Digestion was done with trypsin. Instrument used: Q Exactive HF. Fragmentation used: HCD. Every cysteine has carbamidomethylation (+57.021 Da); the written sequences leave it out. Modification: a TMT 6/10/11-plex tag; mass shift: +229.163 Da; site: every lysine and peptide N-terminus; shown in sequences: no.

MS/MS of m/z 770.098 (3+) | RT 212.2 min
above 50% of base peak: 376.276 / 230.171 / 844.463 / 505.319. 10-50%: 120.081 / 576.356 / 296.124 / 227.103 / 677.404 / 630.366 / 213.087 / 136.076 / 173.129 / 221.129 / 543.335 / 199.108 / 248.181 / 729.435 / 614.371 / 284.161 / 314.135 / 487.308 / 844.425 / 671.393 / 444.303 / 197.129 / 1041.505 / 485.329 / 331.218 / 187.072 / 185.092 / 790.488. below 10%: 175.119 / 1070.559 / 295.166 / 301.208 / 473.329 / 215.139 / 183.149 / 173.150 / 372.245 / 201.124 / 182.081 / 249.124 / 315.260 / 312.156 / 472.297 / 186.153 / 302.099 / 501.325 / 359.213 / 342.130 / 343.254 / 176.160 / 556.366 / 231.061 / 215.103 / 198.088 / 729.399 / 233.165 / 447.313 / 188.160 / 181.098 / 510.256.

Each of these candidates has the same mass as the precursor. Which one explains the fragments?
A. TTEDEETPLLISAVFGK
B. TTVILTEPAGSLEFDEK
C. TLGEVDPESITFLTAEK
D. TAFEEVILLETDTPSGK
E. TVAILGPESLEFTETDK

TLGEVDPESITFLTAEK, choice C. b and y ions with a match: 2 for A, 3 for B, 12 for C, 2 for D and 3 for E.

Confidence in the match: secure, 99%
Peak annotations: 120.08 F immonium, 173.13 SI-CO internal, 185.09 DP-CO internal, 187.07 GE internal, 197.13 IT-H2O internal, 199.11 PE-CO internal, 201.12 SI internal, 213.09 DP internal, 215.10 VD internal, 215.14 IT internal, 221.13 TF-CO internal, 227.10 PE internal, 230.17 tag ion, 249.12 TF internal, 296.12 PES-H2O internal, 312.16 VDP internal, 314.14 PES internal, 331.22 b1, 342.13 DPE internal, 376.28 y1, 444.30 b2, 473.33 a3, 487.31 y2-H2O, 501.33 b3, 505.32 y2, 576.36 y3, 630.37 b4, 677.40 y4, 729.44 b5, 790.49 y5, 844.46 b6, 1070.56 b8